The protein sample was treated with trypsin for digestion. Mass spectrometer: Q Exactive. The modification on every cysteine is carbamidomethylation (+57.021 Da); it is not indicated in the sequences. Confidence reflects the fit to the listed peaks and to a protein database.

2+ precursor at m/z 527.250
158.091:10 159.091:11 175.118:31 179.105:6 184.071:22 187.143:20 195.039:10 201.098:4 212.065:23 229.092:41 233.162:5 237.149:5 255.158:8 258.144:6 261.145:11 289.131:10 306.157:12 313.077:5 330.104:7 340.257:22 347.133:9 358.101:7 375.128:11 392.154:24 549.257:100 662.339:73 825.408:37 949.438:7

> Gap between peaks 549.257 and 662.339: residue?
With a residue mass of 113.084, leucine or isoleucine (L/I) matches the gap of 113.082.

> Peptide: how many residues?
Peptide length = 8 residues.

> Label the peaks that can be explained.
158.09 -> y1-NH3; 159.09 -> immonium W; 175.12 -> y1; 201.10 -> a2; 212.07 -> b2-NH3; 229.09 -> b2; 289.13 -> y2-NH3; 306.16 -> y2; 375.13 -> b3-NH3; 392.15 -> b3; 549.26 -> y4; 662.34 -> y5; 825.41 -> y6

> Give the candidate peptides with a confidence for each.
#1 NNYLGWMR	confident

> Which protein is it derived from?
Valine--tRNA ligase (valS, A0A0K2GDE5, Nitrospira moscoviensis), residues 404 to 411; it is shared, with other genes numbering 1.